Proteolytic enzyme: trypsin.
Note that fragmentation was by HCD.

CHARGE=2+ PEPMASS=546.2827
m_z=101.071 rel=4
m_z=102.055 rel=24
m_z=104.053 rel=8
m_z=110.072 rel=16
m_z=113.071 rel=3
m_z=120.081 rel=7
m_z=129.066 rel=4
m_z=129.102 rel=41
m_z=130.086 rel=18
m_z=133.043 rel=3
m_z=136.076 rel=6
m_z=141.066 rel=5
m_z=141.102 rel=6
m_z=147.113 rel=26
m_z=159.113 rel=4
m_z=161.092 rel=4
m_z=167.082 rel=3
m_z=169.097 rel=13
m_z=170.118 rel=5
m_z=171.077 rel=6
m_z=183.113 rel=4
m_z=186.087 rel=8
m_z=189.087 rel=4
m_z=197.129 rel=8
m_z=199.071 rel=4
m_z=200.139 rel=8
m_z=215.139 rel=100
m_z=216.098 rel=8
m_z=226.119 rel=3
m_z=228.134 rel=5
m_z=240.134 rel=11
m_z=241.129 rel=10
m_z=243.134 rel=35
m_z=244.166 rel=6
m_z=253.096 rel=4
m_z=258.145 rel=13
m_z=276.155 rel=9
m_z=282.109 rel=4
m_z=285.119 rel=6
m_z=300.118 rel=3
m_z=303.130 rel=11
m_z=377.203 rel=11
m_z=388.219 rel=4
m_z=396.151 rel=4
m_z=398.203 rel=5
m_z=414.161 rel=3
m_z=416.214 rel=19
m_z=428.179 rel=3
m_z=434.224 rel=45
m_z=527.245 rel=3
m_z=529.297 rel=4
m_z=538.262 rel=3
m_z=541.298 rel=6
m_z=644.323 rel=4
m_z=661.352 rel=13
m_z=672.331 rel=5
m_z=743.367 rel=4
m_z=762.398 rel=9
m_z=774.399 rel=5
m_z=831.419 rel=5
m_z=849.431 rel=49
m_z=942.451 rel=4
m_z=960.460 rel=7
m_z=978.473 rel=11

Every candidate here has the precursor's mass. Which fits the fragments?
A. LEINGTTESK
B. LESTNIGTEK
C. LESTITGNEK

LESTNIGTEK, candidate B.

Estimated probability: 99%
Ion assignments: 102.055 is imm(E), 129.102 is y1-H2O, 130.086 is y1-NH3, 147.113 is y1, 161.092 is internal ST-CO, 171.077 is internal ST-H2O, 189.087 is internal ST, 200.139 is internal NI-CO, 215.139 is a2, 216.098 is internal TN, 228.134 is internal NI, 243.134 is b2, 258.145 is y2-H2O, 276.155 is y2, 285.119 is internal STN-H2O, 303.130 is internal STN, 377.203 is y3, 416.214 is y4-H2O, 434.224 is y4, 527.245 is b5-H2O, 529.297 is y5-H2O, 644.323 is y6-NH3, 661.352 is y6, 762.398 is y7, 831.419 is y8-H2O, 849.431 is y8, 960.460 is y9-H2O, 978.473 is y9